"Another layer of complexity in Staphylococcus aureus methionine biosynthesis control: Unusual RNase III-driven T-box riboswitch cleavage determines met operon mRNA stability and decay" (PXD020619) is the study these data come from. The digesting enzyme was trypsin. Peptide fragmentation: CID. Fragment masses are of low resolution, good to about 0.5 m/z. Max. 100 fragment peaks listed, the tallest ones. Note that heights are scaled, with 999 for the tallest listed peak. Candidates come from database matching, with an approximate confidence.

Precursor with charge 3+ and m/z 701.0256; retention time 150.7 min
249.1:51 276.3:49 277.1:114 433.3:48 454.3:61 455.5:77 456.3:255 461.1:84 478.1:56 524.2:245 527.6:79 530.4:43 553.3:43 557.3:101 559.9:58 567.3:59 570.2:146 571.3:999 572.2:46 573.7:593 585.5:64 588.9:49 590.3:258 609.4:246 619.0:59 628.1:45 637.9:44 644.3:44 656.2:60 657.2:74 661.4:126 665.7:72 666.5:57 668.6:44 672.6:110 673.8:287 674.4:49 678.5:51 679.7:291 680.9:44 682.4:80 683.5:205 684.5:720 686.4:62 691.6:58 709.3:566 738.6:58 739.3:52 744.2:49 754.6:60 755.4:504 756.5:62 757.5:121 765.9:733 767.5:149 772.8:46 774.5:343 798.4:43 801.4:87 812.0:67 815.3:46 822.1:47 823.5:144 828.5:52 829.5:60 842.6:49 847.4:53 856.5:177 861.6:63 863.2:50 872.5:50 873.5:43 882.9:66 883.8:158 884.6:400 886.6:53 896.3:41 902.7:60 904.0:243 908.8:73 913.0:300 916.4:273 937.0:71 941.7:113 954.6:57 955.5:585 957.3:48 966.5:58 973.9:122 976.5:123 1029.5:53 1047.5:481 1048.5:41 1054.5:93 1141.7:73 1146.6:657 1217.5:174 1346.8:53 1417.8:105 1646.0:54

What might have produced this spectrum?
YIIAEALSDAVAEALDWDK(+8.01)
Assignment confidence: confident, 99%

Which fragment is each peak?
277.1,b2
456.3,y3
461.1,b4
524.2,b10^2
553.3,y4-H2O
571.3,y4
572.2,y4 M+1
573.7,b11^2
590.3,b5
609.4,b12^2
661.4,b6
673.8,b13^2
684.5,y5
709.3,b14^2
755.4,y6
765.9,b15^2
774.5,b7
823.5,b16^2
856.5,y16^2
861.6,b8
884.6,y7
904.0,y17-H2O^2
913.0,y17^2
916.4,b17^2
955.5,y8
973.9,b18^2
976.5,b9
1047.5,b10
1048.5,b10 M+1
1054.5,y9
1146.6,b11
1217.5,b12
1346.8,b13
1417.8,b14
1646.0,b16